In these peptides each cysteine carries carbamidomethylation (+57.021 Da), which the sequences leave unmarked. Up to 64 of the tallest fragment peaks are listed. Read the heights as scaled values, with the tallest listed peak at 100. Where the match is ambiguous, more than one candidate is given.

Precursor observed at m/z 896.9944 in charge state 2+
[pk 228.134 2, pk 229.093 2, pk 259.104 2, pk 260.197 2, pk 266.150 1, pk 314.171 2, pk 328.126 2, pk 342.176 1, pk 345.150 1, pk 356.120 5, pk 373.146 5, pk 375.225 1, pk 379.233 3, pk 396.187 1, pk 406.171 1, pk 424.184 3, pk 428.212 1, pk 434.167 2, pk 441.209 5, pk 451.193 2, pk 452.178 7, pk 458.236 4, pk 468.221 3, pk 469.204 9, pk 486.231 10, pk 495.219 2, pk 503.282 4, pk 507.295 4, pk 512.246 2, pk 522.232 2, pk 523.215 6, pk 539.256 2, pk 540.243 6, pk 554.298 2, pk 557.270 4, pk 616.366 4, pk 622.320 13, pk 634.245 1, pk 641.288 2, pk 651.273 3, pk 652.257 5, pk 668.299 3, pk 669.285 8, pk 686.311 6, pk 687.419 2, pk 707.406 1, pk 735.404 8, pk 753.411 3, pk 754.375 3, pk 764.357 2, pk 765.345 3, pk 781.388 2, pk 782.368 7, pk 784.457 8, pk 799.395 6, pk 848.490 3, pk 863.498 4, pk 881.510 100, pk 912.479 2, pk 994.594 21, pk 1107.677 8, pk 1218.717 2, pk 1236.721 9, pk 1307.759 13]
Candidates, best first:
#1 SGNNLAEILPPALQDIK (very strong, 99%)
Elemental formula: C79H133N21O26; Precursor error: +0.7 ppm
Interpreted peaks:
[pk 228.134 2 int. NL, pk 229.093 2 int. NN, pk 259.104 2 b3, pk 260.197 2 y2, pk 266.150 1 int. PPA, pk 314.171 2 int. LAE, pk 328.126 2 unassigned, pk 342.176 1 int. NNL, pk 345.150 1 a4, pk 356.120 5 b4-NH3, pk 373.146 5 b4, pk 375.225 1 y3, pk 379.233 3 int. LPPA, pk 396.187 1 unassigned, pk 406.171 1 unassigned, pk 424.184 3 unassigned, pk 428.212 1 int. NLAE, pk 434.167 2 unassigned, pk 441.209 5 unassigned, pk 451.193 2 unassigned, pk 452.178 7 unassigned, pk 458.236 4 a5, pk 468.221 3 b5-H2O, pk 469.204 9 b5-NH3, pk 486.231 10 b5, pk 495.219 2 unassigned, pk 503.282 4 y4, pk 507.295 4 int. PPALQ, pk 512.246 2 unassigned, pk 522.232 2 unassigned, pk 523.215 6 unassigned, pk 539.256 2 b6-H2O, pk 540.243 6 b6-NH3, pk 554.298 2 unassigned, pk 557.270 4 b6, pk 616.366 4 y5, pk 622.320 13 int. PPALQD, pk 634.245 1 unassigned, pk 641.288 2 unassigned, pk 651.273 3 unassigned, pk 652.257 5 unassigned, pk 668.299 3 b7-H2O, pk 669.285 8 b7-NH3, pk 686.311 6 b7, pk 687.419 2 unassigned, pk 707.406 1 unassigned, pk 735.404 8 unassigned, pk 753.411 3 unassigned, pk 754.375 3 unassigned, pk 764.357 2 unassigned, pk 765.345 3 unassigned, pk 781.388 2 b8-H2O, pk 782.368 7 b8-NH3, pk 784.457 8 y7, pk 799.395 6 b8, pk 848.490 3 unassigned, pk 863.498 4 y8-H2O, pk 881.510 100 y8, pk 912.479 2 b9, pk 994.594 21 y9, pk 1107.677 8 y10, pk 1218.717 2 y11-H2O, pk 1236.721 9 y11, pk 1307.759 13 y12]

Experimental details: Recorded for this sample: run type: standard. The fragmentation method was HCD. No biological sample was used; the peptides were synthesised.